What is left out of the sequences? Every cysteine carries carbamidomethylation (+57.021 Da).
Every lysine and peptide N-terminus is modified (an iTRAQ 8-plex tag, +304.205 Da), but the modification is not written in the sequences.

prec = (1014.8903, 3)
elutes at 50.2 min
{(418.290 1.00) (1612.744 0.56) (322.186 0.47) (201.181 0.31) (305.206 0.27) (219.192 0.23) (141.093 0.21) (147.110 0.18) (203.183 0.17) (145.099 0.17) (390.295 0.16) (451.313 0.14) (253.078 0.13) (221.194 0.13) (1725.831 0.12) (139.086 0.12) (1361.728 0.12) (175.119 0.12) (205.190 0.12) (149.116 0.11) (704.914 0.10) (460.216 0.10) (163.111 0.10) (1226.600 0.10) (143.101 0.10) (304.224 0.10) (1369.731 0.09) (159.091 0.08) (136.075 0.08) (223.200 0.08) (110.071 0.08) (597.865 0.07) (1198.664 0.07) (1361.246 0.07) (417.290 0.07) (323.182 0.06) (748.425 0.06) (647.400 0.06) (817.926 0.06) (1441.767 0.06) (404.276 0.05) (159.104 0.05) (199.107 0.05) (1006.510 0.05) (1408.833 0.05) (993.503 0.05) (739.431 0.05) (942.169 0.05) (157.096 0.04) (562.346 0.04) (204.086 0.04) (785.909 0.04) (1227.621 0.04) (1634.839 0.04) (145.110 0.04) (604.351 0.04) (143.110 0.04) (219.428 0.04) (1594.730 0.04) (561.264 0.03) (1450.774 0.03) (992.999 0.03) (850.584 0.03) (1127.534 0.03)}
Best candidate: IKGSEAVDSWYSEIKDFR (high)
PTMs: only the fixed ones; Molecular formula: C117[13C]21H216N33[15N]3O40; Calculated mass: 3041.6590 Da; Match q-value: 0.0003
Peak identities:
m/z 175.119: y1
m/z 322.186: y2
m/z 1198.664: y7
m/z 1361.728: y8
m/z 1634.839: y10
m/z 817.926: y10 2+
m/z 418.290: b1
m/z 850.584: b2
m/z 562.346: b5 2+
m/z 597.865: b6 2+
m/z 647.400: b7 2+
m/z 1408.833: b8
m/z 704.914: b8 2+
m/z 748.425: b9 2+
m/z 1361.246: b16 2+
m/z 417.290: b2-NH3 2+
m/z 739.431: b9-H2O 2+
m/z 390.295: a1
m/z 136.075: immonium Y
m/z 159.091: immonium W

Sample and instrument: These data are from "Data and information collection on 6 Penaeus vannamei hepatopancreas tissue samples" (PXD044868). Taxon: Penaeus vannamei. Conditions of this sample: material: hepatopancreas; treatment: white spot syndrome virus infection; time: 12 h post infection. The enzyme used for digestion was trypsin. Acquisition was done on Q Exactive HF.